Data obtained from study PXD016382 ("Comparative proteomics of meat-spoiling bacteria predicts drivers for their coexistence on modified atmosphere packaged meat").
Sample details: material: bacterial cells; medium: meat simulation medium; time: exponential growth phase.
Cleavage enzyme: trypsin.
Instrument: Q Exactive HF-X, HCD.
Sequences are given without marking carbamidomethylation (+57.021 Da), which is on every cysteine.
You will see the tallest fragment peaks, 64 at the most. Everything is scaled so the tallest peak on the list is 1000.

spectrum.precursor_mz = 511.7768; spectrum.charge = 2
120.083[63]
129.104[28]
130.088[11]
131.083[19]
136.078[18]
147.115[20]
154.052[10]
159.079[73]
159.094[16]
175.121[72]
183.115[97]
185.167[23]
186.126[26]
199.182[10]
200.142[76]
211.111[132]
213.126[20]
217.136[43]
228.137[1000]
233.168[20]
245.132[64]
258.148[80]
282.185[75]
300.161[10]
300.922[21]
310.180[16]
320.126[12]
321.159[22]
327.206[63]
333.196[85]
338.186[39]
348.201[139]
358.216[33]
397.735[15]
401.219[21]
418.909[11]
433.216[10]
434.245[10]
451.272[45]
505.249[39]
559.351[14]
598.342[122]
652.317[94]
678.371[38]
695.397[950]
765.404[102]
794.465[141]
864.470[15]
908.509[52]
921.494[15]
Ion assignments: y1 at 147.115, y2 at 333.196, y4 at 505.249, y5 at 652.317, y6 at 765.404, y7 at 864.470, y8 at 921.494, b2 at 159.079, b3 at 258.148, y1-18 at 129.104, y1-17 at 130.088, a2 at 131.083, Imm-F at 120.083, Imm-W at 159.094
Likeliest peptide: TGVLFGDWK (prob. 0.99)
PTMs: none
Formula: C49H71N11O13
Share of listed intensity explained: 16%
Neutral mass: 1021.539 Da
Order not fixed by the main ion series: G6-D7